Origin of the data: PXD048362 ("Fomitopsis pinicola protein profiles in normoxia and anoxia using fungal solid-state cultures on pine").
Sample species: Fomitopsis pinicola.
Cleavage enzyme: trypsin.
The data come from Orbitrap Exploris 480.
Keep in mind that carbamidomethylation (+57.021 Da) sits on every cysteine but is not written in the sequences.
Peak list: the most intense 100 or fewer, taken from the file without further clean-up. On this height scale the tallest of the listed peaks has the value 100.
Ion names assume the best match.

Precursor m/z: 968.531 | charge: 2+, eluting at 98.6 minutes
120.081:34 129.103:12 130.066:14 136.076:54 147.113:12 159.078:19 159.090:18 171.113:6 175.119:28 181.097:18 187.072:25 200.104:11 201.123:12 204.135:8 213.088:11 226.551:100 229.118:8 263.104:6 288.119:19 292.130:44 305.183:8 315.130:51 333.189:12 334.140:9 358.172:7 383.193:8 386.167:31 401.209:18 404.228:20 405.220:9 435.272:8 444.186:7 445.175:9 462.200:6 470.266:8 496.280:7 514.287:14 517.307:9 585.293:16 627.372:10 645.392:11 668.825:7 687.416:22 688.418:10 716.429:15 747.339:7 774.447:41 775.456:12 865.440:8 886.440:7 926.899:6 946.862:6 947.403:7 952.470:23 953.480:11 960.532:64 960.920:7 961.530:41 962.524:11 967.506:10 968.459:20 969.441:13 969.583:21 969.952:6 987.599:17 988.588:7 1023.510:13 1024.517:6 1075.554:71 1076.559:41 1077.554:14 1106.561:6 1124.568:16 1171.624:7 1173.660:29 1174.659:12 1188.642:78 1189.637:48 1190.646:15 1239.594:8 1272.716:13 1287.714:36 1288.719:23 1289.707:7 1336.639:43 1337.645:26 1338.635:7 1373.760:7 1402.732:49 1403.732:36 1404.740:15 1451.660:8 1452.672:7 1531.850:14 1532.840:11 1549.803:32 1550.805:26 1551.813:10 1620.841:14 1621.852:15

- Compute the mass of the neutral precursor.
  Using (m/z − 1.00728) × 2, the mass is 1935.047 Da.

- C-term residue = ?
  It is lysine (K).

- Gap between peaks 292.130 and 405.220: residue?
  The gap amounts to 113.090; the matching residue is leucine or isoleucine (L/I) at residue mass 113.084.

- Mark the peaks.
  147.113 y1 +K; 204.135 y2 +G; 305.183 y3 +T; 645.392 y7; 716.429 y8 +A; 987.599 y11 +SAL; 1173.660 y12 +W; 1272.716 y13 +V; 1373.760 y14 +T; 1531.850 y16 +GT; 292.130 b2 +YQ; 405.220 b3 +I; 129.103 y1-H2O; 627.372 y7-H2O; 136.076 imm Y; 159.090 imm W; 1174.659 y12 isotope

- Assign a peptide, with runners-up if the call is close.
  YQIGTTVWSALAGGLLTGK - 0.99

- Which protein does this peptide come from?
  Voltage-gated potassium channel subunit beta-1 channel subunit beta-1 (DAEQUDRAFT_749630, A0A165SMP2, Daedalea quercina), residues 216 to 234 (other genes whose proteins hold it: 1).

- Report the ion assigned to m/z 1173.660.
  mz=1173.660; ion=y12; description=the last 12 residues (WSALAGGLLTGK), charge 1+

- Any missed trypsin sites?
  Zero.